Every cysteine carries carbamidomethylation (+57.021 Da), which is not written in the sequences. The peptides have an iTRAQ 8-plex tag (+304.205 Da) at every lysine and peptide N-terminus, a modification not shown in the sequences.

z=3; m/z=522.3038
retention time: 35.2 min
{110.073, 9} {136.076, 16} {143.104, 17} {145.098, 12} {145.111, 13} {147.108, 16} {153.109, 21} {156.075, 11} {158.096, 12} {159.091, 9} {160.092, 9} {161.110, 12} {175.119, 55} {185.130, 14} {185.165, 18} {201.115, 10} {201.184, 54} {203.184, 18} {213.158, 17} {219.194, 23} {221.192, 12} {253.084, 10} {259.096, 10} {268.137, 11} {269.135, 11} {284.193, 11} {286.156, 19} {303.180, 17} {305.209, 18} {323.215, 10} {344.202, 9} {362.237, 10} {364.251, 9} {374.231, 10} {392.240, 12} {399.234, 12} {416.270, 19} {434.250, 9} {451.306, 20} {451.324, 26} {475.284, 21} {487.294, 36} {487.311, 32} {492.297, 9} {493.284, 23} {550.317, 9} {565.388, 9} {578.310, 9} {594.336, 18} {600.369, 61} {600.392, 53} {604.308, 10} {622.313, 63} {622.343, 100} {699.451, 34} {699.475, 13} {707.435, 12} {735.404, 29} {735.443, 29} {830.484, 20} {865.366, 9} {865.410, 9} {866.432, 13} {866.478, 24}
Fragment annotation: 175.119 -> y1 +R; 303.180 -> y2 +Q; 416.270 -> y3 +L; 487.294 -> y4 +A; 600.392 -> y5 +L; 699.451 -> y6 +V; 830.484 -> y7 +M; 392.240 -> b1 +S; 493.284 -> b2 +T; 622.343 -> b3 +E; 286.156 -> y2-NH3; 399.234 -> y3-NH3; 475.284 -> b2-H2O; 364.251 -> a1; 594.336 -> a3; 344.202 -> internal LMV
Sequence: STELMVLALQR
Chance of being right: 99%
Also possible: none close
Modified residues: only the fixed ones
Precursor error: -4.2 ppm
Share of listed intensity explained: 36%
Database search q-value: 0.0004
Observed mass: 1563.890 Da
Order not shown by the fragments: none

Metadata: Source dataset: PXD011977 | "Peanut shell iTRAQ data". Source species: Arachis hypogaea. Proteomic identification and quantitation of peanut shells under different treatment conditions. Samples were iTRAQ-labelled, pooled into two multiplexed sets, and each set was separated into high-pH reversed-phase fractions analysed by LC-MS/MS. Conditions of this sample: run type: fraction series; material: shell; extract: high-pH reversed-phase peptide fraction; itraq channels: mixed treatment conditions. Proteolytic enzyme: trypsin. Measurements were performed with TripleTOF 5600 as the instrument.